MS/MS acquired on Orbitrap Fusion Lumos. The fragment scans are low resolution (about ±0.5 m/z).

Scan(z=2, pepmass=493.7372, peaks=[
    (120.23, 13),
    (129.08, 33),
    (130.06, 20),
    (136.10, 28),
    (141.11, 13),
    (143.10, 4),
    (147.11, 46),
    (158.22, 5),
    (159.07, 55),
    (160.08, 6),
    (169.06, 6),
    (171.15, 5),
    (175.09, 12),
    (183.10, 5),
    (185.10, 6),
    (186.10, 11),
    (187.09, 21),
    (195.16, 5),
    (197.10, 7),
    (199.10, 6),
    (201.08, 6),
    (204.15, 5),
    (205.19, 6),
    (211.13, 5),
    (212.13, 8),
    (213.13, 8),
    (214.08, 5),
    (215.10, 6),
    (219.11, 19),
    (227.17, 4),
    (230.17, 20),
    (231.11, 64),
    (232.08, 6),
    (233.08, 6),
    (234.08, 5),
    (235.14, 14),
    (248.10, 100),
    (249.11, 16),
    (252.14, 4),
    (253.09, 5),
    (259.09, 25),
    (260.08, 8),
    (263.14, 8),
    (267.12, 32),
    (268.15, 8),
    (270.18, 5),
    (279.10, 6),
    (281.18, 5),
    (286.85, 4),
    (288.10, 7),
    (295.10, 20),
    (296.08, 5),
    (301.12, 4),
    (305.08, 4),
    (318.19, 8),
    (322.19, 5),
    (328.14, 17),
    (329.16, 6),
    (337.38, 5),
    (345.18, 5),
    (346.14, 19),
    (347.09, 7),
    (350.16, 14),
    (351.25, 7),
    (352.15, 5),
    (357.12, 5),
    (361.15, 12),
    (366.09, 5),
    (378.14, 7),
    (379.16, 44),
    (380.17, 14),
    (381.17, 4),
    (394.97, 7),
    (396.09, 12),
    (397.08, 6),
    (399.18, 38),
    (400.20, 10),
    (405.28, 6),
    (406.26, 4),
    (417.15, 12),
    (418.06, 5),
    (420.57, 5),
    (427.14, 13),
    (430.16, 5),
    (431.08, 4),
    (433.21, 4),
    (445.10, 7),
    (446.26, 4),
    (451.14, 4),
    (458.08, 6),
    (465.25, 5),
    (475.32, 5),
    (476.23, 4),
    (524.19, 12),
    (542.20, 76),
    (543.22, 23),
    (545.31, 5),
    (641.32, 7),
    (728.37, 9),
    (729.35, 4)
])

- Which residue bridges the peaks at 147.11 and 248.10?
  The match is threonine (T): gap 100.99, residue mass 101.05.

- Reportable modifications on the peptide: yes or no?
  Affirmative: dehydration on the N-terminus.

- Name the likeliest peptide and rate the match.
  [Dehydrated]-EFSVYMTK
How sure: 0.99

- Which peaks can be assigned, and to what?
  y1 (147.11), y2 (248.10), y3 (379.16), y4 (542.20), y5 (641.32), y6 (728.37), b2 (259.09), b3 (346.14), b4 (445.10), y1-H2O (129.08), y2-H2O (230.17), y3-H2O (361.15), y4-H2O (524.19), b3-H2O (328.14), b4-H2O (427.14), a2 (231.11), a3 (318.19), a4 (417.15), imm Y (136.10), y3 isotope (380.17), y4 isotope (543.22), y6 isotope (729.35)

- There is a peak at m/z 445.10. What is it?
  The identity of the m/z 445.10 peak is b4: the first 4 residues (EFSV), charge 1+.